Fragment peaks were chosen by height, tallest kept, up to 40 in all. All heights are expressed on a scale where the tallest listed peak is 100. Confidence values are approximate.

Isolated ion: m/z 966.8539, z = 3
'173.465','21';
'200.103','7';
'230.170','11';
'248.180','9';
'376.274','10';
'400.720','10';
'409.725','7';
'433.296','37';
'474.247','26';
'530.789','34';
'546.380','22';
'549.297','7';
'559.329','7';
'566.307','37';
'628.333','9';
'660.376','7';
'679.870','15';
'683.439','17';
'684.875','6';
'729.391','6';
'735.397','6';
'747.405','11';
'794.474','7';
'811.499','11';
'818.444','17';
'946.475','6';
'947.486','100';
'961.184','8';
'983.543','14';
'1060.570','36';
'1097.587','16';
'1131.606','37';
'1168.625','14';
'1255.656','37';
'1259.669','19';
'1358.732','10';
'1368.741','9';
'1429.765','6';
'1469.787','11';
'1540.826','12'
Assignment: [TMT6plex]-DITTSAEIAQVATISANGDQHIGK[TMT6plex]
Probability: 0.99
Modified residues: a TMT 6/10/11-plex tag on the N-terminus and a TMT 6/10/11-plex tag on K24
Calculated mass: 2897.5500 Da
Mass error: -3.5 ppm
Matched intensity: 76%
Backbone bonds with an ion: 20 of 23
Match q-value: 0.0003
Protein: Mitochondrial heat shock protein 60-like protein (CTHT_0006080, G0RYB3)
Observed mass: 2897.540 Da
Order taken from the database: D1-T3, G18-D19
Annotated peaks: 947.486 b(7)+; 433.296 y(2)+; 1131.606 b(9)+; 1255.656 y(10)+; 1060.570 b(8)+; 546.380 y(3)+; 1259.669 b(10)+; 683.439 y(4)+; 818.444 b(6)+; 1097.587 y(8)+; 1168.625 y(9)+; 983.543 y(7)+; 1540.826 y(13)+; 747.405 b(5)+; 1469.787 y(12)+; 811.499 y(5)+; 230.170 intact tag; 1358.732 b(11)+; 376.274 y(1)+; 1368.741 y(11)+; 628.333 y(10)++; 961.184 precursor-NH3+++; 660.376 b(4)+; 794.474 y(5)-NH3+; 200.103 internal-AQ; 549.297 y(8)++; 559.329 b(3)+; 1429.765 b(12)+; 684.875 y(11)++; 729.391 b(5)-H2O+; 735.397 y(12)++

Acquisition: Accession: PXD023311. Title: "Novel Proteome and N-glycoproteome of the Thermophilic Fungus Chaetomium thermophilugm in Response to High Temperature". Source species: Thermochaetoides thermophila. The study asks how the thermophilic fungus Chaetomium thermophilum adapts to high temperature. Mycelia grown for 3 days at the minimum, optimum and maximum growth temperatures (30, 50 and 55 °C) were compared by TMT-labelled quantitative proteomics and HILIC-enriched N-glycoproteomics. Sample details: strain: CGMCC 3.17990; material: mycelium; medium: CCM medium; time: 3 days growth; temperature: 30, 50 and 55 °C mixed in one TMT set; fraction: 18. Peptides were produced with trypsin as the protease. Spectra were acquired by HCD fragmentation; the instrument was Q Exactive Plus.